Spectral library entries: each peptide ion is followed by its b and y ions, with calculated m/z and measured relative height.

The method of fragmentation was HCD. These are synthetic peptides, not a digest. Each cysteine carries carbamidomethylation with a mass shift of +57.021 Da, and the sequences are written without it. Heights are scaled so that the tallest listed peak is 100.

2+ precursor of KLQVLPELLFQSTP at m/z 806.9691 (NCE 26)
116.071	47	y(1)
217.118	32	y(2)
242.186	3	b(2)
304.150	5	y(3)
370.245	5	b(3)
404.750	1	b(7) 2+
432.209	7	y(4)
461.292	17	b(8) 2+
469.313	29	b(4)
517.834	39	b(9) 2+
579.277	4	y(5)
582.397	100	b(5)
591.368	31	b(10) 2+
655.398	17	b(11) 2+
679.450	2	b(6)
698.914	18	b(12) 2+
749.437	4	b(13) 2+
808.493	13	b(7)
921.577	39	b(8)
1031.541	11	y(9)
1034.661	83	b(9)
1144.625	2	y(10)
1181.729	38	b(10)
1309.788	17	b(11)
1396.820	5	b(12)
1497.868	2	b(13)

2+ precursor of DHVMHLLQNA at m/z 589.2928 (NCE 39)
204.098	16	y(2)
253.093	100	b(2)
310.634	38	b(5) 2+
352.162	70	b(3)
367.176	29	b(6) 2+
423.718	7	b(7) 2+
483.202	43	b(4)
487.747	12	b(8) 2+
620.261	96	b(5)
733.345	45	b(6)
846.429	12	b(7)

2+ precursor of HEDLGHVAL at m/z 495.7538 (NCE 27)
132.102	14	y(1)
203.139	7	y(2)
267.109	5	b(2)
345.154	100	b(6) 2+
382.136	4	b(3)
394.688	50	b(7) 2+
430.206	34	b(8) 2+
496.288	68	y(5)
552.241	14	b(5)
689.300	31	b(6)
724.399	4	y(7)
788.369	6	b(7)
853.441	5	y(8)

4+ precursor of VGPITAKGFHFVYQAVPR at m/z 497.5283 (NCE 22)
136.589	1	y(2) 2+
157.097	16	b(2)
175.119	2	y(1)
186.124	1	y(3) 2+
221.642	1	y(4) 2+
254.150	1	b(3)
272.172	38	y(2)
285.672	3	y(5) 2+
367.203	7	y(6) 2+
371.240	14	y(3)
385.882	5	b(11) 3+
418.905	10	b(12) 3+
440.900	1	y(11) 3+
442.277	41	y(4)
473.259	3	b(13) 3+
490.272	2	y(8) 2+
504.785	4	b(10) 2+
507.277	3	y(13) 3+
515.945	15	b(14) 3+
539.624	4	b(15) 3+
540.960	3	y(14) 3+
570.336	11	y(5)
572.647	1	b(16) 3+
578.319	12	b(11) 2+
578.654	3	y(15) 3+
611.005	59	y(16) 3+
627.853	10	b(12) 2+
630.012	100	y(17) 3+
632.335	2	y(10) 2+
660.846	2	y(11) 2+
709.385	16	b(13) 2+
724.893	2	y(12) 2+
733.399	11	y(6)
760.412	2	y(13) 2+
773.414	9	b(14) 2+
808.933	16	b(15) 2+
810.936	3	y(14) 2+
832.468	2	y(7)
979.536	1	y(8)

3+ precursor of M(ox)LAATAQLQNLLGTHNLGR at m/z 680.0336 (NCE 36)
175.119	7	y(1)
232.140	15	y(2)
261.127	68	b(2)
298.667	6	y(5) 2+
332.164	49	b(3)
345.224	11	y(3)
349.191	5	y(6) 2+
377.701	5	y(7) 2+
403.201	3	b(4)
434.243	3	y(8) 2+
459.267	19	y(4)
575.286	2	b(6)
596.326	22	y(5)
668.378	7	y(12) 2+
697.374	14	y(6)
703.344	8	b(7)
754.395	100	y(7)
767.926	2	y(14) 2+
818.450	3	y(15) 2+
867.480	76	y(8)
980.564	25	y(9)
1094.607	49	y(10)
1222.665	36	y(11)
1335.749	20	y(12)
1463.808	6	y(13)

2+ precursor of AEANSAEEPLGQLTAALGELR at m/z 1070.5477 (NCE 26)
288.203	6	y(2)
474.267	14	y(4)
587.351	8	y(5)
658.388	10	y(6)
673.279	11	b(7)
729.425	8	y(7)
802.321	9	b(8)
830.473	11	y(8)
943.557	13	y(9)
1128.637	17	y(11)
1338.774	100	y(13)
1467.817	27	y(14)
1596.859	16	y(15)
1667.896	9	y(16)

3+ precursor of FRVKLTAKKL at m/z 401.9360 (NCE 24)
132.102	34	y(1)
230.168	2	y(4) 2+
260.197	30	y(2)
266.174	18	b(4) 2+
280.692	35	y(5) 2+
304.177	12	b(2)
322.716	100	b(5) 2+
337.234	43	y(6) 2+
373.240	21	b(6) 2+
388.292	16	y(3)
401.281	4	y(7) 2+
403.245	13	b(3)
408.758	9	b(7) 2+
450.816	4	y(8) 2+
459.329	40	y(4)
472.806	74	b(8) 2+
531.340	91	b(4)
536.853	91	b(9) 2+
560.377	88	y(5)
644.424	18	b(5)
673.461	14	y(6)
745.472	2	b(6)
816.509	9	b(7)
944.604	9	b(8)

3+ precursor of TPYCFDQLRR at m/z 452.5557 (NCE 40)
175.119	63	y(1)
199.108	11	b(2)
286.685	58	y(4) 2+
331.220	2	y(2)
344.198	8	y(5) 2+
417.733	21	y(6) 2+
444.304	2	y(3)
497.748	68	y(7) 2+
572.363	9	y(4)
579.280	100	y(8) 2+
627.806	13	y(9) 2+
687.390	3	y(5)
834.458	2	y(6)